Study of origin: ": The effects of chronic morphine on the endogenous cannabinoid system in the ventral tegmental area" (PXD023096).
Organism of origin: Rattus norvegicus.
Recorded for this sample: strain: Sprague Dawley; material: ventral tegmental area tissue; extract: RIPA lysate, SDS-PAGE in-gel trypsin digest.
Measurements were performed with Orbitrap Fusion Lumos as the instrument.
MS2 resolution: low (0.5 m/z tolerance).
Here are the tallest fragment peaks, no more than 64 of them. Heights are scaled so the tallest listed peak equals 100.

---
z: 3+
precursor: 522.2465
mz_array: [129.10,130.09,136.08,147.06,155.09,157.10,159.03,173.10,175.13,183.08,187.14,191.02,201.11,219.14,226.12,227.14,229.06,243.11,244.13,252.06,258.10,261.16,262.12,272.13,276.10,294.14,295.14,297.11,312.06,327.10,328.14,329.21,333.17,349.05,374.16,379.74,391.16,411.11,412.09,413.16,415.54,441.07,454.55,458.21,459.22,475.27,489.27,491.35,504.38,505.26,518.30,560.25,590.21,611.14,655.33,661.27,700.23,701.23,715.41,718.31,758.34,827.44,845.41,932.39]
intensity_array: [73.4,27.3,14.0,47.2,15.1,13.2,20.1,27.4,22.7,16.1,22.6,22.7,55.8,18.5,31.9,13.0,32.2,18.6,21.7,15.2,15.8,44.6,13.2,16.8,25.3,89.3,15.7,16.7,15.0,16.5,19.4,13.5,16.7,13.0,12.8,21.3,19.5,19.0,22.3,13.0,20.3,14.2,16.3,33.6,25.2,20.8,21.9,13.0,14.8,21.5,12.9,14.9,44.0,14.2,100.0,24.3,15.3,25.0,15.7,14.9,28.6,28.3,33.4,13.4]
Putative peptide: QNADISAM[+15.9949]QDTINK, 0.99
Modified residues: oxidation on M8; Formula: C62H105N19O26S; Calculated mass: 1563.7199 Da; Matched intensity: 27%; Cleavages seen: 7 of 13; From protein: Neurofilament light polypeptide (Nefl, P19527); Position in protein: 341-354; Taxon: Rattus norvegicus; Order taken from the database: Q1-N2, A3-M8
Explained peaks: y1-H2O 129.10, y1 147.06, b2-NH3 226.12, b2 243.11, y2-NH3 244.13, y2 261.16, b3-NH3 297.11, y3 374.16, b4-H2O 411.11, b4-NH3 412.09, y4 475.27, y5 590.21, b6-H2O 611.14, b7 or y6-H2O 700.23, y6 718.31